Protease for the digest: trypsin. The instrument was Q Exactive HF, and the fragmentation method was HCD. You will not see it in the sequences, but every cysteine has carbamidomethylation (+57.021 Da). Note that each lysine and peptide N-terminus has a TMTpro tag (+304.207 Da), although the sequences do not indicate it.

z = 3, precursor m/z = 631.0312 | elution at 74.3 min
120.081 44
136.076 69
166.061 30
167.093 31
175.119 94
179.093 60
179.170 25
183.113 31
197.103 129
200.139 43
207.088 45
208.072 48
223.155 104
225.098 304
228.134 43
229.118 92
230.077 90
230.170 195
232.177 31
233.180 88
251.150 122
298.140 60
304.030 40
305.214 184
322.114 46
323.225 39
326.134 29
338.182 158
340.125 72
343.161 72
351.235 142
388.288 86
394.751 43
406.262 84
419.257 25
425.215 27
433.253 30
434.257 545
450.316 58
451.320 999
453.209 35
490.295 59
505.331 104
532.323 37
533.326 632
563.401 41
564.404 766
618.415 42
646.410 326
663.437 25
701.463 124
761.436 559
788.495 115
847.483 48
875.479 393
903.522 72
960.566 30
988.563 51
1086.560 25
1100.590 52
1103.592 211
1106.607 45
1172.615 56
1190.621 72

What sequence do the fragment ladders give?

The precursor's neutral mass is 1890.072 Da, given m/z 631.0312 and charge 3+.

Reading the y ions from the C-terminus, with water plus a proton (19.018) as the start:
y1 451.320: +432.302 = K(+304.21)
y2 564.404: +113.084 = L/I
y3 701.463: +137.059 = H
y4 788.495: +87.032 = S
y5 903.522: +115.027 = D
Beyond the last y ion, up to the whole peptide (MH+): 987.56 = an unread stretch

Stepping through the b ions from the N-terminus, beginning from a proton (1.007):
b1 434.257: +433.250 = E with the terminal +304.21
b2 533.326: +99.069 = V
b3 646.410: +113.084 = L/I
b4 761.436: +115.026 = D
b5 875.479: +114.043 = N
b6 988.563: +113.084 = L/I
b7 1103.592: +115.029 = D
b8 1190.621: +87.029 = S
The last b ion falls 682.45 short of MH+ minus water, which corresponds to an unread stretch

The peptide comes out as EVLDNLDSHLK, calculated mass 1890.071 Da. Telling L from I takes more than these masses.

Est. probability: 99%
Assignments: y_1 (451.320), y_2 (564.404), b_2 (533.326), b_4 (761.436), b_1 (434.257), b_5 (875.479), b_3 (646.410), internal SH (225.098), b_7 (1103.592), whole tag (305.214), internal SHL (338.182), y_3^2+ (351.235), internal SH-CO (197.103), y_3 (701.463), internal HL (251.150), y_4 (788.495), a_2 (505.331), internal HL-CO (223.155), internal LD (229.118), internal DN (230.077), a_1 (406.262), internal LDN (343.161), b_8 (1190.621), internal DSH (340.125), y_5 (903.522), b_8-H2O (1172.615), b_6 (988.563), a_5 (847.483), internal DSH-H2O (322.114), internal SH-H2O (207.088), internal NL-CO (200.139), y_4^2+ (394.751), internal NL (228.134), a_3 (618.415), internal LDSH (453.209), a_6 (960.566), b_7-NH3 (1086.560)